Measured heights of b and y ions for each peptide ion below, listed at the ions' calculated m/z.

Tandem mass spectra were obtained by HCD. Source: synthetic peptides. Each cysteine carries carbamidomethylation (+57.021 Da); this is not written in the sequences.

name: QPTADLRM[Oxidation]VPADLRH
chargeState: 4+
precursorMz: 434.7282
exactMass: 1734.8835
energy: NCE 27
mz_values: [156.077,213.135,270.648,312.178,354.693,370.866,404.227,408.561,425.262,446.903,470.582,504.265,513.230,536.616,540.289,555.795,611.326,612.338,669.851,705.370,708.379,755.893,804.420]
intensity_values: [290,999,60,110,519,20,20,759,380,230,230,150,20,40,440,20,270,140,210,100,500,20,20]
label: ["y1","y3^2+","y4^2+","y2","y6^2+","y9^3+","y7^2+","y10^3+","y3","y11^3+","y12^3+","y13^3+","b5","y14^3+","y4","y9^2+","y5","y10^2+","y11^2+","y12^2+","y6","y13^2+","y14^2+"]

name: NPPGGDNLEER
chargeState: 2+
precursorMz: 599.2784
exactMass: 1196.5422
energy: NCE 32
mz_values: [175.119,212.103,304.162,309.156,433.204,493.731,538.226,542.257,546.288,660.331,775.358,832.380,889.401,986.454]
intensity_values: [60,160,110,40,50,619,10,819,20,120,30,90,340,999]
label: ["y1","b2","y2","b3","y3","y9^2+","b6","y10^2+","y4","y5","y6","y7","y8","y9"]

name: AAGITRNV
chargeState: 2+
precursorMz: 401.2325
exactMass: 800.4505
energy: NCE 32
mz_values: [118.086,143.081,200.103,232.129,342.693,388.230,489.278,602.362,659.383,684.379,730.421]
intensity_values: [80,260,100,30,10,60,549,110,999,20,170]
label: ["y1","b2","b3","y2","b7^2+","y3","y4","y5","y6","b7","y7"]

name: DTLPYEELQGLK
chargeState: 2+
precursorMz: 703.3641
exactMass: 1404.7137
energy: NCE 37
mz_values: [147.113,217.082,260.197,317.218,445.277,538.785,558.361,687.404,816.446,979.509,1076.562,1189.646]
intensity_values: [190,420,70,260,220,390,270,280,639,729,999,20]
label: ["y1","b2","y2","y3","y4","y9^2+","y5","y6","y7","y8","y9","y10"]

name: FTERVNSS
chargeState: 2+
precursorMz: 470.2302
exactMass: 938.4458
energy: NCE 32
mz_values: [106.050,193.082,249.123,534.267,633.336,691.337,747.378,792.385,834.410]
intensity_values: [150,180,130,170,90,859,380,999,80]
label: ["y1","y2","b2","b4","b5","y6","b6","y7","b7"]